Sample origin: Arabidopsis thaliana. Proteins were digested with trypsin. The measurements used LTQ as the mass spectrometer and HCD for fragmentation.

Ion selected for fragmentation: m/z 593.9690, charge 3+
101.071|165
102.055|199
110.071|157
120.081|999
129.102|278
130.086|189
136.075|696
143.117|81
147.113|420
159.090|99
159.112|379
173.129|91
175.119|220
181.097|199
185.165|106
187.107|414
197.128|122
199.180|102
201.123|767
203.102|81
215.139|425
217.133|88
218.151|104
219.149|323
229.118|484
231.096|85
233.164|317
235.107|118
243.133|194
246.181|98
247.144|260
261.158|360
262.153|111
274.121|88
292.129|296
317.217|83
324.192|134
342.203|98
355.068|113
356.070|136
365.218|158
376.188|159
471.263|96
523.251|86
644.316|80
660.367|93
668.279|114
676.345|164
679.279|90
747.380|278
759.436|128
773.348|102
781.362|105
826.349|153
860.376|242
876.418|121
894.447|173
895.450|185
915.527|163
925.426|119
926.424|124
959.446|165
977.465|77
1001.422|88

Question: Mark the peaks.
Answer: y1 +K 147.113, y2 +V 246.181, y3 +A 317.217, y3++ 159.112, y6 +NNM 676.345, y7 +A 747.380, y8 +E 876.418, y9 +T 977.465, b2 +EI 243.133, b3 +V 342.203, y1-H2O 129.102, y1-NH3 130.086, b3-H2O 324.192, b4-H2O 471.263, a1 102.055, a2 215.139, imm(F) 120.081

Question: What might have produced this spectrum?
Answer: EIVFVSGATEANNMAVK [99%]
Probably co-isolated: DIVSSYFDGGK [z=2] - b2 229.118, y5 523.251, y7 773.348, y8 860.376, y9 959.446